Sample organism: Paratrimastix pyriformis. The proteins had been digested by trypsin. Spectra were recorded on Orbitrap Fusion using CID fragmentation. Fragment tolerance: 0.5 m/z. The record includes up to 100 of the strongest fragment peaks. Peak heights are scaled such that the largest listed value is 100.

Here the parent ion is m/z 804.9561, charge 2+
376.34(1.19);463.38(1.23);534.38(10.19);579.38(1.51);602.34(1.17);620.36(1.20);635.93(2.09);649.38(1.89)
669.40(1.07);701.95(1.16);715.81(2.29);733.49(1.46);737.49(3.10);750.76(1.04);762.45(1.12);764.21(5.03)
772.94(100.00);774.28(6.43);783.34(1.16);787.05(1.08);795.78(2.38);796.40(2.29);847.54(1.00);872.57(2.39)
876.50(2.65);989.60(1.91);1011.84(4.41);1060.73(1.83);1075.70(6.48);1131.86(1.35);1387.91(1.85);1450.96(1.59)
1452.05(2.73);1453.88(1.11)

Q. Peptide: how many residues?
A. Number of residues: 11.

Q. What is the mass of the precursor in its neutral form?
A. 1607.898 Da = 2 × (m/z − 1.00728).

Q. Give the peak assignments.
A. 534.38: y3; 1075.70: b8; 876.50: y6; 733.49: b5; 463.38: y2; 620.36: b4; 376.34: y1; 602.34: b4-H2O; 847.54: b6

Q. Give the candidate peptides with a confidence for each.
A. (tmt)-TM(ox)AALNLDASK(tmt) [0.99]

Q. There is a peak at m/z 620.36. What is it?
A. Ion: b4. m/z: 620.36. Corresponds to the first 4 residues (TMAA), charge 1+.

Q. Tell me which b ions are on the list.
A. b4, b5, b6 and b8.

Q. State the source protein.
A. glycine dehydrogenase (aminomethyl-transferring) (PAPYR_3126, A0ABQ8UMW0), residues 86 to 96; number of other genes with the same peptide: 1.